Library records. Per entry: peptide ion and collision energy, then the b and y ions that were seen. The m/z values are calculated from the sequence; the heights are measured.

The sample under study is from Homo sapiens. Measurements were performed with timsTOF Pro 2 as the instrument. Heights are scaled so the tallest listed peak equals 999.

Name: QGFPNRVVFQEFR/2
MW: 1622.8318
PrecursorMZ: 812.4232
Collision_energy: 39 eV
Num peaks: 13
322.187 999 y(2)
333.156 407 b(3)
451.230 274 y(3)
544.251 451 b(5)
579.289 212 y(4)
700.353 628 b(6)
726.357 221 y(5)
799.421 672 b(7)
825.425 407 y(6)
924.494 557 y(7)
1045.558 88 b(9)
1302.659 424 b(11)
1449.727 115 b(12)

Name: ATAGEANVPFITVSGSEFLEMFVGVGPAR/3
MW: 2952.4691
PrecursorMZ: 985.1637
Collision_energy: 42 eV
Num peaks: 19
343.209 588 y(3)
400.230 493 y(4)
401.732 753 y(8)^2
499.299 315 y(5)
556.320 958 y(6)
615.273 753 b(7)
655.389 534 y(7)
714.342 999 b(8)
726.371 164 y(13)^2
802.457 561 y(8)
933.497 137 y(9)
958.463 698 b(10)
1062.540 329 y(10)
1071.547 944 b(11)
1072.048 150 y(20)^2
1172.595 287 b(12)
1271.663 274 b(13)
1322.693 315 y(12)
1595.789 137 y(15)

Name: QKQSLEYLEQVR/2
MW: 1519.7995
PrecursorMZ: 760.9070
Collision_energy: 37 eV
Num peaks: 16
257.161 441 b(2)
274.187 387 y(2)
385.219 681 b(3)
402.246 395 y(3)
472.251 186 b(4)
531.289 643 y(4)
585.336 325 b(5)
644.373 511 y(5)
807.436 178 y(6)
936.479 999 y(7)
990.525 77 b(8)
1049.563 186 y(8)
1136.595 426 y(9)
1247.627 372 b(10)
1264.653 434 y(10)
1346.695 302 b(11)

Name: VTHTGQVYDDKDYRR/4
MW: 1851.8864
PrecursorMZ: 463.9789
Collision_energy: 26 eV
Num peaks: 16
247.645 357 y(3)^2
338.182 306 b(3)
369.206 999 y(5)^2
426.720 377 y(6)^2
439.230 336 b(4)
484.233 816 y(7)^2
494.283 204 y(3)
558.751 245 b(10)^2
565.765 357 y(8)^2
609.310 133 y(4)
615.299 285 y(9)^2
624.310 112 b(6)
707.839 469 y(11)^2
723.378 112 b(7)
758.363 438 y(12)^2
852.432 377 y(6)

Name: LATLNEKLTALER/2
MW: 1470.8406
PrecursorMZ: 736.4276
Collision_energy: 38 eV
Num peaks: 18
286.176 437 b(3)
304.162 239 y(2)
399.260 281 b(4)
417.246 302 y(3)
488.283 479 y(4)
513.303 281 b(5)
589.330 812 y(5)
642.346 219 b(6)
702.414 489 y(6)
770.441 323 b(7)
830.509 999 y(7)
883.525 219 b(8)
959.552 416 y(8)
984.572 125 b(9)
1055.609 239 b(10)
1073.595 656 y(9)
1186.679 104 y(10)
1287.727 406 y(11)

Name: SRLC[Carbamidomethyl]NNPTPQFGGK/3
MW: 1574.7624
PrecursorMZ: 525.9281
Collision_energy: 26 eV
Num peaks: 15
317.171 239 y(6)^2
357.224 294 b(3)
373.174 710 b(6)^2
408.224 139 y(4)
416.222 161 y(8)^2
421.701 555 b(7)^2
472.224 233 b(8)^2
517.255 244 b(4)
536.283 483 y(5)
631.298 316 b(5)
633.336 999 y(6)
734.383 139 y(7)
745.341 339 b(6)
831.436 78 y(8)
943.441 294 b(8)

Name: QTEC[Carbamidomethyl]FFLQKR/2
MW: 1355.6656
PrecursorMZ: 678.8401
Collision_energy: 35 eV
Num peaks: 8
359.156 420 b(3)
431.272 400 y(3)
519.187 260 b(4)
544.357 879 y(4)
691.425 519 y(5)
838.493 999 y(6)
1127.567 200 y(8)
1228.614 240 y(9)

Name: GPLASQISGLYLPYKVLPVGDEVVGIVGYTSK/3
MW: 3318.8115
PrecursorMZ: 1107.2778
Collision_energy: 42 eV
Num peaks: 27
339.203 263 b(4)
498.256 473 y(4)
554.293 368 b(6)
555.277 368 y(5)
667.377 719 b(7)
760.404 824 y(15)^2
767.430 245 y(7)
816.946 403 y(16)^2
824.451 403 y(8)
901.017 824 b(17)^2
924.515 543 b(10)
999.077 403 b(19)^2
1027.588 999 b(20)^2
1060.586 175 y(20)^2
1117.128 193 y(21)^2
1149.623 421 b(22)^2
1151.631 596 y(11)
1198.659 193 y(22)^2
1199.157 614 b(23)^2
1200.662 421 b(12)
1283.712 579 y(24)^2
1327.228 193 y(25)^2
1333.744 631 b(26)^2
1383.770 701 y(26)^2
1491.315 579 y(28)^2
1519.800 473 y(15)
1632.884 438 y(16)

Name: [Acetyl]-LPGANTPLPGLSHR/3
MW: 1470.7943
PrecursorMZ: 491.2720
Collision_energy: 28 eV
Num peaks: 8
256.651 298 y(4)^2
390.230 201 y(7)^2
512.294 611 y(4)
649.349 333 b(13)^2
666.368 999 y(6)
693.357 437 b(7)
779.452 153 y(7)
903.493 160 b(9)

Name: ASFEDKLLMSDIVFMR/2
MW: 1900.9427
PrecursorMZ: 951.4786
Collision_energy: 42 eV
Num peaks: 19
306.145 323 b(3)
435.187 147 b(4)
453.228 147 y(3)
550.214 661 b(5)
552.296 147 y(4)
665.380 500 y(5)
678.309 367 b(6)
780.407 999 y(6)
791.393 382 b(7)
867.439 367 y(7)
904.477 397 b(8)
998.480 779 y(8)
1035.518 147 b(9)
1111.564 661 y(9)
1224.648 661 y(10)
1237.577 646 b(11)
1449.729 514 b(13)
1467.770 162 y(12)
1596.798 220 b(14)